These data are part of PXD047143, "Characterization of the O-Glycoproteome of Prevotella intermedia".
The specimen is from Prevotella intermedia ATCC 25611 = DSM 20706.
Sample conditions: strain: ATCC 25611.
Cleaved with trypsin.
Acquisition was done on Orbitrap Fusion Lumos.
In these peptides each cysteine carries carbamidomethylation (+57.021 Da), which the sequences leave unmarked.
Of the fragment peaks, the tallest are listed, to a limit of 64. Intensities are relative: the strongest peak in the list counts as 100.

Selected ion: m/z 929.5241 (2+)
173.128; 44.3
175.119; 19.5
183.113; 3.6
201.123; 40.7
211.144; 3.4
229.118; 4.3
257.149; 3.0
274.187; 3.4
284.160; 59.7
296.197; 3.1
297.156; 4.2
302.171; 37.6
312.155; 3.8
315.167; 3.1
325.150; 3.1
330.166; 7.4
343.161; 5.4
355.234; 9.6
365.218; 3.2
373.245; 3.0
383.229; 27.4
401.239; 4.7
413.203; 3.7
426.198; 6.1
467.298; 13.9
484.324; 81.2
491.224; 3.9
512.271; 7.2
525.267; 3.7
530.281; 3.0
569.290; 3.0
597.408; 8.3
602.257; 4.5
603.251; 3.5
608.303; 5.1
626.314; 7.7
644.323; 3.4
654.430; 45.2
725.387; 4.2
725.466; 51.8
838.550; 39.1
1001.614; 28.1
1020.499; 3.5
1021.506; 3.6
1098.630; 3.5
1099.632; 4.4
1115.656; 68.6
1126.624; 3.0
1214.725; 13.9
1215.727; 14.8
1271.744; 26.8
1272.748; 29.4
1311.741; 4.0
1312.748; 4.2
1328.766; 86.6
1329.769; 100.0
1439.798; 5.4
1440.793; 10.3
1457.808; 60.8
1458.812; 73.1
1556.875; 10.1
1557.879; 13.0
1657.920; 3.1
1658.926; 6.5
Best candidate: SLTVEGGVNYLAGLPLVR
Probability: 99%
Mods: none | Molecular formula: C84H140N22O25 | Monoisotopic mass: 1857.0360 Da | Explained intensity: 95% | Cleavages seen: 15 of 17 | Measured neutral mass: 1857.034 Da
Annotation: {"y13 13C": 1329.769, "y13": 1328.766, "y4": 484.324, "y14 13C": 1458.812, "y10": 1115.656, "y14": 1457.808, "b3-H2O": 284.160, "y7": 725.466, "y6": 654.430, "a2": 173.128, "b2": 201.123, "y8": 838.550, "b3": 302.171, "y12 13C": 1272.748, "y9": 1001.614, "b4-H2O": 383.229, "y12": 1271.744, "y1": 175.119, "y11 13C": 1215.727, "y4-NH3": 467.298, "y11": 1214.725, "y15 13C": 1557.879, "y14-NH3": 1440.793, "y15": 1556.875, "int LAGL": 355.234, "y5": 597.408, "b7-H2O": 626.314, "int TVE": 330.166, "b5-H2O": 512.271, "y14-H2O": 1439.798, "int VEGG": 343.161, "b4": 401.239, "y10-NH3 13C": 1099.632, "int VE": 229.118, "b8-H2O": 725.387, "y13-NH3 13C": 1312.748, "y13-NH3": 1311.741, "int TVE-H2O": 312.155, "b2-H2O": 183.113, "b10 13C": 1021.506, "y10-NH3": 1098.630, "b10": 1020.499, "int LP": 211.144, "b7": 644.323, "y2": 274.187, "y16": 1657.920, "b5": 530.281, "b6-H2O": 569.290, "a4": 373.245}